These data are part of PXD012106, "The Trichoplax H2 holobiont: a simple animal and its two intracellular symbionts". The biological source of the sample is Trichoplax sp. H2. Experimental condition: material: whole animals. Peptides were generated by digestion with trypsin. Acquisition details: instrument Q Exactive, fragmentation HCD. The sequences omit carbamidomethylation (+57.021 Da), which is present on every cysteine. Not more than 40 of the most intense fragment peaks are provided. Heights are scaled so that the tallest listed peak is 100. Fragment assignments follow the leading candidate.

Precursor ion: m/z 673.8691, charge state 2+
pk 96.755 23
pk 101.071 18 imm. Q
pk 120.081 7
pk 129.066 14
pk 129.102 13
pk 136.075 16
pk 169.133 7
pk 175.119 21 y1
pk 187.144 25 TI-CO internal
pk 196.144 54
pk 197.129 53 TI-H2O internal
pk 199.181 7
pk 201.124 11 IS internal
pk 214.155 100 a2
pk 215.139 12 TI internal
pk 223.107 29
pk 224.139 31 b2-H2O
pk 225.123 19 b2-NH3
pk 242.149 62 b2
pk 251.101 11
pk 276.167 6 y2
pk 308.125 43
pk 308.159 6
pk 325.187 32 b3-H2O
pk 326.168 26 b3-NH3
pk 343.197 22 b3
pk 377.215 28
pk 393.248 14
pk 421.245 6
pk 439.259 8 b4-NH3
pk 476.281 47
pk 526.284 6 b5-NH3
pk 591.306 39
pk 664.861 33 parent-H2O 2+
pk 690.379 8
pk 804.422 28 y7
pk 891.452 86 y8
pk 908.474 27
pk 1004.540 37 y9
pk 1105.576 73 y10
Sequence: LQTISTQLADTR [0.98]
Modifications: none
Chemical formula: C56H99N17O21
Theoretical neutral mass: 1345.7201 Da
Mass error: +2.6 ppm
Share of listed intensity explained: 64%
Protein match: Protein kinase domain-containing protein (TRIADDRAFT_55130, B3RU23)
Residues: 117-128
Neutral mass: 1345.724 Da
Order taken from the database: L1-Q2, T6-D10